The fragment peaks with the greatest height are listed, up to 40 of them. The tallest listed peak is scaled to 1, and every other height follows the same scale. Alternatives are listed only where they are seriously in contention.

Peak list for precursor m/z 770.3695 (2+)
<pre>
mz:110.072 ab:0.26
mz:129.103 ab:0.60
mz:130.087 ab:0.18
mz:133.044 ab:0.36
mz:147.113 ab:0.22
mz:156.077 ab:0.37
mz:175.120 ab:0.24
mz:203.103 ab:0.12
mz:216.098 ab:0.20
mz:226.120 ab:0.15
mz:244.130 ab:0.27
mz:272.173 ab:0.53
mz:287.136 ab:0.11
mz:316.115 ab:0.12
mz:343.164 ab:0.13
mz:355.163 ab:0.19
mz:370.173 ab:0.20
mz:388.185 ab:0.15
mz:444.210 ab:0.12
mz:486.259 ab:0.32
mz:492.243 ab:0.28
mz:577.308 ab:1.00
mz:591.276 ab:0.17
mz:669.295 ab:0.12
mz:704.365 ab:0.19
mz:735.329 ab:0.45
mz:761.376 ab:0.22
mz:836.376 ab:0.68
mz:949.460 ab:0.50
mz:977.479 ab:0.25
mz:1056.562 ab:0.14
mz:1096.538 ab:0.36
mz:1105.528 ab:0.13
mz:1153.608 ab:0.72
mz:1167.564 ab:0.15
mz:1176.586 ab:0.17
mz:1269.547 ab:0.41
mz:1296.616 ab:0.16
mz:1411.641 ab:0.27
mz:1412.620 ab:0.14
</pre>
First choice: KDEAFLTGADSTER [90%]
Molecular formula: C64H102N18O26
Calculated monoisotopic mass: 1538.7213 Da
Error: +2.1 ppm
Backbone bonds with an ion: 9 of 13
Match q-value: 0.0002
Neutral mass: 1538.724 Da
Order taken from the database: G8-D10, S11-E13
Fragment assignments:
<pre>
mz:110.072 ab:0.26 [?]
mz:129.103 ab:0.60 [?]
mz:130.087 ab:0.18 [?]
mz:133.044 ab:0.36 [?]
mz:147.113 ab:0.22 [?]
mz:156.077 ab:0.37 [?]
mz:175.120 ab:0.24 [y1]
mz:203.103 ab:0.12 [?]
mz:216.098 ab:0.20 [?]
mz:226.120 ab:0.15 [b2-H2O]
mz:244.130 ab:0.27 [b2]
mz:272.173 ab:0.53 [?]
mz:287.136 ab:0.11 [y2-NH3]
mz:316.115 ab:0.12 [internal-DEA]
mz:343.164 ab:0.13 [?]
mz:355.163 ab:0.19 [b3-H2O]
mz:370.173 ab:0.20 [?]
mz:388.185 ab:0.15 [y3-NH3]
mz:444.210 ab:0.12 [b4]
mz:486.259 ab:0.32 [?]
mz:492.243 ab:0.28 [y4]
mz:577.308 ab:1.00 [?]
mz:591.276 ab:0.17 [b5]
mz:669.295 ab:0.12 [?]
mz:704.365 ab:0.19 [b6]
mz:735.329 ab:0.45 [y7]
mz:761.376 ab:0.22 [?]
mz:836.376 ab:0.68 [y8]
mz:949.460 ab:0.50 [y9]
mz:977.479 ab:0.25 [?]
mz:1056.562 ab:0.14 [?]
mz:1096.538 ab:0.36 [y10]
mz:1105.528 ab:0.13 [?]
mz:1153.608 ab:0.72 [?]
mz:1167.564 ab:0.15 [y11]
mz:1176.586 ab:0.17 [?]
mz:1269.547 ab:0.41 [?]
mz:1296.616 ab:0.16 [y12]
mz:1411.641 ab:0.27 [y13]
mz:1412.620 ab:0.14 [?]
</pre>

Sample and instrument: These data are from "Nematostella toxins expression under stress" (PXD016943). The specimen is from Nematostella vectensis. Sample details: material: whole polyps (3 females pooled); strain: North Carolina population; treatment: control (20 °C, normal conditions). Cleavage enzyme: trypsin. Instrument: Q Exactive, HCD.